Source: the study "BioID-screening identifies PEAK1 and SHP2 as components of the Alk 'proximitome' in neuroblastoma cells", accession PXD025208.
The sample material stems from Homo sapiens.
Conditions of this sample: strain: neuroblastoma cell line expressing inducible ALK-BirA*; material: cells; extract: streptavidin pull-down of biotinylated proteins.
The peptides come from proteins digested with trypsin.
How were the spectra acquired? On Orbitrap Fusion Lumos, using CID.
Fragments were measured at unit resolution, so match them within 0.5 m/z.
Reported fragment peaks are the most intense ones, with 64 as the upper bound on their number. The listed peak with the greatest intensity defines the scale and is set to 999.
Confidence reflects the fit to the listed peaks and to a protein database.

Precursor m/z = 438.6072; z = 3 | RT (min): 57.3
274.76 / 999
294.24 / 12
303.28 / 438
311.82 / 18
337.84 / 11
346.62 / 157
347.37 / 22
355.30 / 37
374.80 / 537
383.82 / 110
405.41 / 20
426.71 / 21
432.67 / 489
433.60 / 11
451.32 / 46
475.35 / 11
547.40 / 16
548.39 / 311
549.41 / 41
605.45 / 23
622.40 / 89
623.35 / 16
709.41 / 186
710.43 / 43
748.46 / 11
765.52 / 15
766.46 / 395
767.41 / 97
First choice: [TMTpro]-IGFSGPK[TMTpro]
Estimated probability: 85%
Calculated monoisotopic mass: 1312.8000 Da; Cleavages seen: 5 of 6; Measured neutral mass: 1312.800 Da; Order not shown by the fragments: I1-G2
Peak labels: 274.76 y2++ | 303.28 y3++ | 346.62 y4++ or b4-H2O++ | 355.30 b4++ | 374.80 b5-H2O++ | 383.82 b5++ | 451.32 y1 | 475.35 b2 | 548.39 y2 | 549.41 y2 isotope | 605.45 y3 | 622.40 b3 | 623.35 b3 isotope | 709.41 b4 | 710.43 b4 isotope | 766.46 b5 | 767.41 b5 isotope